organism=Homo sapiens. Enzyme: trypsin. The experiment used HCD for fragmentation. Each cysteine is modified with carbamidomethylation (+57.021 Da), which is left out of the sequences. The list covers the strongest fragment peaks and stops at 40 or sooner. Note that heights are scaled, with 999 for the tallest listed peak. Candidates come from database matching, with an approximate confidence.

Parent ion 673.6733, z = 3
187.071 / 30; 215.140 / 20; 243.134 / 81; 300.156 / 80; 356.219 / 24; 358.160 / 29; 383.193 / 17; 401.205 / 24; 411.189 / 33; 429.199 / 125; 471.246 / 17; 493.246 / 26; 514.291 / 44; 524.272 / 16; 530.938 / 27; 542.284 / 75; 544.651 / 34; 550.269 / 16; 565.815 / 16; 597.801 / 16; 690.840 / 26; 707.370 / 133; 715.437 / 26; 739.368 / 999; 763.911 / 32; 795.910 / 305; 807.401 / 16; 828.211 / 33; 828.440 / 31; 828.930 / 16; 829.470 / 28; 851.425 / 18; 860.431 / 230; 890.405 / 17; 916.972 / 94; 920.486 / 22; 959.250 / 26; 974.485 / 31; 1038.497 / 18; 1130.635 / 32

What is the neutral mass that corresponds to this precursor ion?
(m/z − 1.00728) × 3 = 2017.998 Da.

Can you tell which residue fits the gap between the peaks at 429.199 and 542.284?
The spacing comes out at 113.085. That corresponds to leucine or isoleucine (L/I), residue mass 113.084.

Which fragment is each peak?
187.071 [b2]; 215.140 [int(LE-CO)]; 243.134 [int(LE)]; 300.156 [b3]; 356.219 [int(LEL)]; 358.160 [int(DLE)]; 401.205 [a4]; 411.189 [b4-H2O]; 429.199 [b4]; 471.246 [int(DLEL)]; 514.291 [a5]; 524.272 [b5-H2O]; 542.284 [b5]; 550.269 [y4]; 597.801 [y9^2+]; 690.840 [y10^2+]; 707.370 [y11-CH4SO^2+]; 739.368 [y11^2+]; 763.911 [y12-CH4SO^2+]; 795.910 [y12^2+]; 807.401 [b7-H2O]; 851.425 [y13-H2O^2+]; 860.431 [y13^2+]; 916.972 [y14^2+]; 974.485 [y15^2+]; 1038.497 [y8]

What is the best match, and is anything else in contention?
  ADLELPWRPLYDM[Oxidation]VER 99%